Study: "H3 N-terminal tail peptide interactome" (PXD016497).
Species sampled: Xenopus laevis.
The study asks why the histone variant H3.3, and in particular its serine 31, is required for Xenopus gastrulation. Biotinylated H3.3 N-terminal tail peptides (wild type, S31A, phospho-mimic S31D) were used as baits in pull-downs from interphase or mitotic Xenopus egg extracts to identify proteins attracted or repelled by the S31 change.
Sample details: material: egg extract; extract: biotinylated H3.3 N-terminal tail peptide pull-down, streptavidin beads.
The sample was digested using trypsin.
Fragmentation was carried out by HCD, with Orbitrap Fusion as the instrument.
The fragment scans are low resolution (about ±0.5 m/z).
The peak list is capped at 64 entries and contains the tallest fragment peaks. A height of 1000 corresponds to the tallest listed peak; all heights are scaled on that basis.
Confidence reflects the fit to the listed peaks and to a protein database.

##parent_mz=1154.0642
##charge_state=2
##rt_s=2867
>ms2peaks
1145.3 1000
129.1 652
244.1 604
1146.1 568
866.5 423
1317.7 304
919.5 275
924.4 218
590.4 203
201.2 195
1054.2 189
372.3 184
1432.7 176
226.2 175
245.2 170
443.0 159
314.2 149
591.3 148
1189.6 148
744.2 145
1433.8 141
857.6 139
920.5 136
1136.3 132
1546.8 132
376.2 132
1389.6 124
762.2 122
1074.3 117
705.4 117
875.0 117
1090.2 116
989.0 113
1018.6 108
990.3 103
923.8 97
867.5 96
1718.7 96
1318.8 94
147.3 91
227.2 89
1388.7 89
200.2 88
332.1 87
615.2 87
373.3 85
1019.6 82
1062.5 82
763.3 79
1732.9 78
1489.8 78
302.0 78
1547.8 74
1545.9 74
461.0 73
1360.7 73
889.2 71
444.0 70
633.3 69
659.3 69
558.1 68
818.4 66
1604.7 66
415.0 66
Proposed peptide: EAMEDGEIDGNKVTLDFAKPK
Match confidence: confident
Lower-ranked matches: n/a
Molecular formula: C99H159N25O36S | Explained intensity: 66% | Bonds covered: 16 of 20 | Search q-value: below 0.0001 | Stretches of unproven order: E1-A2, G10-K12, F17-A18
Annotated peaks:
  129.1 y(1)-H2O+
  147.3 y(1)+
  201.2 b(2)+
  226.2 y(2)-H2O+
  244.1 y(2)+
  314.2 b(3)-H2O+
  332.1 b(3)+
  372.3 y(3)+
  443.0 b(4)-H2O+ or y(4)+
  461.0 b(4)+
  558.1 b(5)-H2O+
  590.4 y(5)+
  615.2 b(6)-H2O+
  633.3 b(6)+
  659.3 y(12)++
  705.4 y(6)+
  744.2 b(7)-H2O+
  762.2 b(7)+
  818.4 y(7)+
  866.5 y(16)++
  919.5 y(8)+
  920.5 y(8)+ isotope
  989.0 y(18)++
  990.3 b(9)+
  1018.6 y(9)+
  1019.6 y(9)+ isotope
  1054.2 y(19)++
  1145.3 precursor-H2O++
  1317.7 y(12)+
  1318.8 y(12)+ isotope
  1360.7 a(13)+
  1388.7 b(13)+
  1432.7 y(13)+
  1433.8 y(13)+ isotope
  1489.8 b(14)+
  1545.9 y(14)+